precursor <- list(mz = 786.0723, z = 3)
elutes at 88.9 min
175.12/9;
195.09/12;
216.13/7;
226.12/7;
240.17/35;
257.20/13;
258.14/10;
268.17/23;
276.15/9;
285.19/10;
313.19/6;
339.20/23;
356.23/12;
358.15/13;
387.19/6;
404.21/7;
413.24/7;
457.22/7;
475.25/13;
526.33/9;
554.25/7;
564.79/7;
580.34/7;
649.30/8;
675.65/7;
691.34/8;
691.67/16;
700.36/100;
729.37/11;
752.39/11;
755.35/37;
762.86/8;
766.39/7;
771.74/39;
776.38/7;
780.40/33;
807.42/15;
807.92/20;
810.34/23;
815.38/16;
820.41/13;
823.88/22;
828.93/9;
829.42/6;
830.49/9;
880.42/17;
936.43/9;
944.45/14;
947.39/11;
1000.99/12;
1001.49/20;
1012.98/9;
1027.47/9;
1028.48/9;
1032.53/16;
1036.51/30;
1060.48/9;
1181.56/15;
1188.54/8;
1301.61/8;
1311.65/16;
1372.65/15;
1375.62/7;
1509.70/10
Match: (carb)-KLALQLHPDRNPDDPQAQEK [99%]
Modified residues: carbamylation on the N-terminus
Formula: C100H162N32O34
Calculated mass: 2355.1931 Da
Error: +0.8 ppm
Cleavages seen: 13 of 19
Protein match: DnaJ homolog subfamily B member 11 (DNAJB11, Q9UBS4)
Location: 47-66
Measured neutral mass: 2355.195 Da
Stretches of unproven order: K1-L2, P8-D9, R10-N11, P12-D13, P15-Q16, E19-K20
What each peak is: 700.36 y_6+, 755.35 y_13++, 780.40 precursor-NH3+++, 1036.51 y_18++, 268.17 b_2-NH3+, 339.20 b_3-NH3+, 823.88 y_14++, 1001.49 y_17++ isotope, 880.42 y_15++, 815.38 y_7+, 691.67 y_18+++ isotope, 944.45 y_16++, 820.41 b_14-NH3++, 257.20 a_2+, 475.25 y_4+, 356.23 b_3+, 1000.99 y_17++, 285.19 b_2+, 1509.70 y_13+, 258.14 y_2-H2O+, 830.49 b_7-NH3+, 1028.48 y_9+ isotope, 276.15 y_2+, 828.93 b_14++, 1027.47 y_9+, 649.30 y_11++, 691.34 y_18+++, 226.12 internal PQ, 404.21 y_3+, 580.34 b_5-NH3+, 554.25 internal PQAQE, 313.19 internal ALQ, 387.19 y_3-NH3+

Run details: Source species: Homo sapiens. Recorded for this sample: strain: LoVo. For digestion, trypsin was used. Fragmentation was done with HCD.